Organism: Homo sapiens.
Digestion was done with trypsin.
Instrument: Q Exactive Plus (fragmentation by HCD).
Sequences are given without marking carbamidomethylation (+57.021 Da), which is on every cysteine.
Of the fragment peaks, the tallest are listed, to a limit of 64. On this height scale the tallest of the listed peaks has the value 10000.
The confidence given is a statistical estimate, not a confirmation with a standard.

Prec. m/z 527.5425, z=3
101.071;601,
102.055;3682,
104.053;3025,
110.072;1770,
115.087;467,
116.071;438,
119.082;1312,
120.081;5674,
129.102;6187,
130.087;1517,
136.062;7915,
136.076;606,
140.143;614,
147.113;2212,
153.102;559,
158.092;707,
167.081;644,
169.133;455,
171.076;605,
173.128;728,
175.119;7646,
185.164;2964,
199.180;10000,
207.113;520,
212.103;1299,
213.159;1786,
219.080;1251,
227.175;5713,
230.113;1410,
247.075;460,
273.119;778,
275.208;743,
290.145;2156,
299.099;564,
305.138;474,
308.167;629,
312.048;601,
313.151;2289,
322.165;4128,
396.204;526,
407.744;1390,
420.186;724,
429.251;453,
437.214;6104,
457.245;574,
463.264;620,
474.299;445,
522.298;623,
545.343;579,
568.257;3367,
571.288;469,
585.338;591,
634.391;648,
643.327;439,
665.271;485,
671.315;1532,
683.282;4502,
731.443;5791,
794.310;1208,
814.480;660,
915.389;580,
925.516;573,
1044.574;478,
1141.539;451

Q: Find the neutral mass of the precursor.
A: M = (m/z − 1.00728) × 3 = 1579.606 Da.

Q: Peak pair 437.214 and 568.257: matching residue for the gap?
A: Delta = 131.043; match: methionine (M) (residue mass 131.040).

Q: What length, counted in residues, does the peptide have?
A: 12 residues.

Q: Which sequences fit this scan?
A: KMNDS(ph)LEDMFDR
Confidence in the match: 0.99

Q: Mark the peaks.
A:
| m/z | ion |
|---|---|
| 175.119 | y1 |
| 290.145 | y2 |
| 437.214 | y3 |
| 568.257 | y4 |
| 683.282 | y5 |
| 158.092 | y1-NH3 |
| 273.119 | y2-NH3 |
| 420.186 | y3-NH3 |
| 665.271 | y5-H2O |
| 794.310 | y6-H2O |
| 671.315 | b6-H3PO4 |
| 915.389 | b8-H3PO4 |
| 102.055 | immonium E |
| 104.053 | immonium M |
| 120.081 | immonium F |

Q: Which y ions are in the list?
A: y1, y2, y3, y4 and y5.

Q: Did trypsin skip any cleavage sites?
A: Uncut after K1; total 1.

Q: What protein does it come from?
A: DNA endonuclease RBBP8 (RBBP8, Q99708), residues 719 to 730.